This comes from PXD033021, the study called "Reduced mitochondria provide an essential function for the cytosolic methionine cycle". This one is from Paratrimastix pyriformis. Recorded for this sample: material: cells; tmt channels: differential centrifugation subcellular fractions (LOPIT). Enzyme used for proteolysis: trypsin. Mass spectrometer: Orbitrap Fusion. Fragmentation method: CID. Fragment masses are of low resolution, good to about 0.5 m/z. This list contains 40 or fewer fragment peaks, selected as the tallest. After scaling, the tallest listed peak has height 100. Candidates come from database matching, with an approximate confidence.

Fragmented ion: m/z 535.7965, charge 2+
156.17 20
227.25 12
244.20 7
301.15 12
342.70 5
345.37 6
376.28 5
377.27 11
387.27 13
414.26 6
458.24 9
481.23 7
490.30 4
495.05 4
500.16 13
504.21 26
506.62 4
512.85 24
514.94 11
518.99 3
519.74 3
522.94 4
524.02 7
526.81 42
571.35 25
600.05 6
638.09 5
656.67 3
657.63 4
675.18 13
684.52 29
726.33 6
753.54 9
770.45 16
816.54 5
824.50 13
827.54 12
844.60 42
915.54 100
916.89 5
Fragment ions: 156.17 y1 +H; 227.25 y2 +A; 387.27 y3 +C(cam); 500.16 y4 +L; 726.33 y6 +LI; 345.37 b1 +(tmt)-D; 458.24 b2 +L; 571.35 b3 +I; 684.52 b4 +L; 844.60 b5 +C(cam); 915.54 b6 +A; 816.54 a5; 526.81 parent-H2O++
Putative peptide: (tmt)-DLILC(cam)AH
Assignment confidence: 99%
Modified residues: a TMT 6/10/11-plex tag on the N-terminus and carbamidomethylation on C5 | Monoisotopic mass: 1069.5793 Da | Protein match: Nucleolar protein 1 (PAPYR_1303, A0ABQ8UXL4) | Position in protein: 360-366 | Protein's organism: Paratrimastix pyriformis | Residues whose order the peaks leave open: none